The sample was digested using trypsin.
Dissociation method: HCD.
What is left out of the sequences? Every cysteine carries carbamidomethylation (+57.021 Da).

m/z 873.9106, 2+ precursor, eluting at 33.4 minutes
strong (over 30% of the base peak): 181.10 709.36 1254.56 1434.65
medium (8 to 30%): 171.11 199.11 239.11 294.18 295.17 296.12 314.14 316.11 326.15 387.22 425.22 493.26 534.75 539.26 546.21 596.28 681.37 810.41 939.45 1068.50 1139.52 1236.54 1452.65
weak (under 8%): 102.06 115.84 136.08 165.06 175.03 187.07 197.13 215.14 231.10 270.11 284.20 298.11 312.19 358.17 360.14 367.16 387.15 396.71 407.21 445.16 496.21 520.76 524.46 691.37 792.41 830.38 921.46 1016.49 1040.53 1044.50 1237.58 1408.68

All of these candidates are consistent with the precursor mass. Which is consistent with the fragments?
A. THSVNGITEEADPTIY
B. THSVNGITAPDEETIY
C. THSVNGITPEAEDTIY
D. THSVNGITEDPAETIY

Option A. The counts of b and y ions that match are 15 for A, 9 for B, 9 for C and 10 for D.

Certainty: 99%
Peak annotations: 295.17 is y2; 493.26 is y4; 239.11 is b2; 326.15 is b3; 425.22 is b4; 539.26 is b5; 596.28 is b6; 709.36 is b7; 810.41 is b8; 939.45 is b9; 1068.50 is b10; 534.75 is b10 2+; 1139.52 is b11; 1254.56 is b12; 1452.65 is b14; 407.21 is b4-H2O; 792.41 is b8-H2O; 396.71 is b8-H2O 2+; 921.46 is b9-H2O; 1236.54 is b12-H2O; 1434.65 is b14-H2O; 171.11 is internal GI; 181.10 is internal PT-H2O; 187.07 is internal AD; 197.13 is internal IT-H2O; 199.11 is internal PT; 215.14 is internal IT; 231.10 is internal TE; 294.18 is internal PTI-H2O; 296.12 is internal DPT-H2O; 298.11 is internal EAD-H2O; 312.19 is internal PTI; 314.14 is internal DPT; 316.11 is internal EAD; 358.17 is internal SVNG; 445.16 is internal EEAD; 102.06 is immonium E; 136.08 is immonium Y